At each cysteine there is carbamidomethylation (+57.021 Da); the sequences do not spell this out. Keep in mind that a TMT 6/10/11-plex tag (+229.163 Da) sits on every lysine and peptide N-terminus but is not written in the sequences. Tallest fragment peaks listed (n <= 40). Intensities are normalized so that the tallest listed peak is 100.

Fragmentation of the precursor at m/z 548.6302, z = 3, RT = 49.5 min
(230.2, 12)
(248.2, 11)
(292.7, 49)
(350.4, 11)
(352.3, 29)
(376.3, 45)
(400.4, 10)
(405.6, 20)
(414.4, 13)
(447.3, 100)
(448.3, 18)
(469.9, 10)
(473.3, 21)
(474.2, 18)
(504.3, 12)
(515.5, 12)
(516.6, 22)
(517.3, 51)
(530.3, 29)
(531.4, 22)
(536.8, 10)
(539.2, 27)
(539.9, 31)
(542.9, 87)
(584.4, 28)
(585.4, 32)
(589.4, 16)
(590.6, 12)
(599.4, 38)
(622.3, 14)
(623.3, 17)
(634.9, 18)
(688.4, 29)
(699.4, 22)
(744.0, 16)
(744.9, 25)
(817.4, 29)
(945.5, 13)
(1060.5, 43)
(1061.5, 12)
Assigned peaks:
ion	m/z
y1 +K	376.3
y2 +A	447.3
y3 +H	584.4
y3²⁺	292.7
y4 +D	699.4
y4²⁺	350.4
y5²⁺ +Q	414.4
b4	589.4
b5 +V	688.4
b6 +E	817.4
b7 +Q	945.5
b7²⁺	473.3
b8 +D	1060.5
b9²⁺ +H	599.4
b10²⁺ +A	634.9
y6-H2O²⁺	469.9
b6-H2O²⁺	400.4
parent-H2O³⁺	542.9
y2 M+1	448.3
b8 M+1	1061.5
Match: NSSAVEQDHAK (confident)
PTMs: only the fixed ones
Molecular formula: C63[13C]8H116N18[15N]2O24
Mass error: +0.4 ppm
Bonds covered: 7 of 10
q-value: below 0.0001
From protein: CDKN2A-interacting protein (CDKN2AIP, Q9NXV6)
Organism: Homo sapiens
Neutral mass: 1642.869 Da

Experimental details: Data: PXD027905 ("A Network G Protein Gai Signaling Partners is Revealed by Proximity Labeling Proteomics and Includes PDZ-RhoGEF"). Sample organism: Homo sapiens. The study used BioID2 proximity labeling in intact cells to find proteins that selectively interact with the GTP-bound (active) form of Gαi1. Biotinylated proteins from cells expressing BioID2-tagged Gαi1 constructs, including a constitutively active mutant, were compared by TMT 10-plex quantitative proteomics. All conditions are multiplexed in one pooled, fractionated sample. Digested with trypsin. Recorded with CID fragmentation (instrument: Orbitrap Fusion). Fragment tolerance: 0.5 m/z.